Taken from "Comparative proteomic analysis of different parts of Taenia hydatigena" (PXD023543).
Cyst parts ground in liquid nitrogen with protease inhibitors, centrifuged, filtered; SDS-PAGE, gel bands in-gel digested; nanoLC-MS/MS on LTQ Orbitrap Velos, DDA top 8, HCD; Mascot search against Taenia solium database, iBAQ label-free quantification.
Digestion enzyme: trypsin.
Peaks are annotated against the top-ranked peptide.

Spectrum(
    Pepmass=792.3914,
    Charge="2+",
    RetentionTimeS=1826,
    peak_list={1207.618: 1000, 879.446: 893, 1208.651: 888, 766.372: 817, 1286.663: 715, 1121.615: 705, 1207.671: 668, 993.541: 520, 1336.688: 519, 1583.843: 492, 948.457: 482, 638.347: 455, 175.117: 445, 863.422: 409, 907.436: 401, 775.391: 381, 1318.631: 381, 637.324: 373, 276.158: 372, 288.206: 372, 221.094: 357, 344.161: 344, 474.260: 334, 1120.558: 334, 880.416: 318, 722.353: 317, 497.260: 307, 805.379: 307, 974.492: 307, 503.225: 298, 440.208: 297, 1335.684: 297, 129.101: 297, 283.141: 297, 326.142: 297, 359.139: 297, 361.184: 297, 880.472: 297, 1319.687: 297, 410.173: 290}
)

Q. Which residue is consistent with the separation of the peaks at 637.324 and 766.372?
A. gap=129.048; residue=glutamate (E); residue mass=129.043

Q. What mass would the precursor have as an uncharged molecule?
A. Mass (neutral) 1582.768 Da, computed as (m/z − 1.00728) × 2.

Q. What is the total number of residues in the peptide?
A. 14 residues.

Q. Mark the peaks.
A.
175.117	y1 +R
361.184	y3 +AD
474.260	y4 +I
637.324	y5 +Y
766.372	y6 +E
879.446	y7 +L
1207.618	y11
1335.684	y12 +Q
344.161	y3-NH3
1318.631	y12-NH3
359.139	b3-H2O
221.094	a2

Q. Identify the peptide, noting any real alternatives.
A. M[Oxidation]TQSGAILEYIADR
P(correct): 99%

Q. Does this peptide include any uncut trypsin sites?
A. Count: 0.

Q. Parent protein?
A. glutathione transferase (TcWFU_006706, A0ABR4Q6K7, Taenia crassiceps), residues 68 to 81; it is shared, with other genes numbering 5.

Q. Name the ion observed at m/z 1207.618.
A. The identity of the m/z 1207.618 peak is y11: the last 11 residues (SGAILEYIADR), charge 1+.